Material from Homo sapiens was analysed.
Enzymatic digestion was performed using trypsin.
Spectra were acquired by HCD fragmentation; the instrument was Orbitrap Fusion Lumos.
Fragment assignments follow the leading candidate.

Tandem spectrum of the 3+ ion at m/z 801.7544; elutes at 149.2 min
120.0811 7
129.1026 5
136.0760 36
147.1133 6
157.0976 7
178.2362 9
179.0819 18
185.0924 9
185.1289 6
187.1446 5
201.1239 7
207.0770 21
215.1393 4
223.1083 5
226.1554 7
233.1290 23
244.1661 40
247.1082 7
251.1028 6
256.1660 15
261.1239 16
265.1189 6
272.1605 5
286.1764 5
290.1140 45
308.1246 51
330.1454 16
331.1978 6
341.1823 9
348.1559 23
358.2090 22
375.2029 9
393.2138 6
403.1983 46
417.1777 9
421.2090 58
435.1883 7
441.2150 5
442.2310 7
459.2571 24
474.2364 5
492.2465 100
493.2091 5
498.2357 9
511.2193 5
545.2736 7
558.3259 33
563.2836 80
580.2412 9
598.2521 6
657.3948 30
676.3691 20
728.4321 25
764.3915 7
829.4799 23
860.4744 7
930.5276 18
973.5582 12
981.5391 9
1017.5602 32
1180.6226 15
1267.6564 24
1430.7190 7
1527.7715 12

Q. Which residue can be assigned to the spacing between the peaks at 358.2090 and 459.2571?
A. The observed gap, 101.0481, agrees with the residue mass of threonine (T), 101.0477.

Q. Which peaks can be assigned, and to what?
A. 129.10 y1-H2O | 136.08 immonium Y | 147.11 y1 | 157.10 SP-CO internal | 179.08 a1 | 185.09 SP internal | 185.13 IA internal | 187.14 TI-CO internal | 201.12 LS internal | 207.08 b1 | 215.14 TI internal | 223.11 YS-CO internal | 226.16 y2-H2O | 233.13 PY-CO internal | 244.17 y2 | 251.10 YS internal | 256.17 IAA internal | 261.12 PY internal | 272.16 TAV internal | 286.18 TIA internal | 290.11 b2-H2O | 308.12 b2 | 330.15 SPY-H2O internal | 341.18 y3-NH3 | 348.16 SPY internal | 358.21 y3 | 393.21 a3 | 403.20 b3-H2O | 421.21 b3 | 435.19 SPYS internal | 442.23 y4-NH3 | 459.26 y4 | 474.24 b4-H2O | 492.25 b4 | 511.22 PYSY internal | 545.27 b5-H2O | 558.33 y5 | 563.28 b5 | 598.25 PYSYS internal | 657.39 y6 | 676.37 b6 | 728.43 y7 | 764.39 y14++ | 829.48 y8 | 930.53 y9 | 1017.56 y10 | 1180.62 y11 | 1267.66 y12 | 1430.72 y13 | 1527.77 y14

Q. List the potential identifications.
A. (+43.01)-YTIAALLSPYSYSTTAVVTNPK, 0.90

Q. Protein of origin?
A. Transthyretin (TTR, P02766), residues 125 to 146.

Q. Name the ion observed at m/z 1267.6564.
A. What appears at m/z 1267.6564 is y12, namely the last 12 residues (SYSTTAVVTNPK), charge 1+.